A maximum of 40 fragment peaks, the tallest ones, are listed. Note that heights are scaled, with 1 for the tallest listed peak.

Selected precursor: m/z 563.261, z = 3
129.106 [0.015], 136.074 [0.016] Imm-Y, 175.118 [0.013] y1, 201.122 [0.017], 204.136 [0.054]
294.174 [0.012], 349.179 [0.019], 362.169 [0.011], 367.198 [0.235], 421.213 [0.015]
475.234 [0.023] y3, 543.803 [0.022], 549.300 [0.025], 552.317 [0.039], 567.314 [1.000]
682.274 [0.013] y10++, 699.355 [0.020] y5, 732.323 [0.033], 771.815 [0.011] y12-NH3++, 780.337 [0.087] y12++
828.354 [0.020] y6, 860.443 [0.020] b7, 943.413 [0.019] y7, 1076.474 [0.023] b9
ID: KPVEQYDESHYHR [99%]
Calculated monoisotopic mass: 1686.7750 Da
Explained intensity: 15%
Cleavages seen: 8 of 12
Observed mass: 1686.761 Da

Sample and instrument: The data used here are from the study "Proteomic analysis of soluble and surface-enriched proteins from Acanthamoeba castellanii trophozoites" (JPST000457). Conditions of this sample: organism: Acanthamoeba castellanii; material: trophozoite cells; method: SDS-PAGE gel bands, nanoESI LC-MS/MS. Protein digestion was performed with trypsin.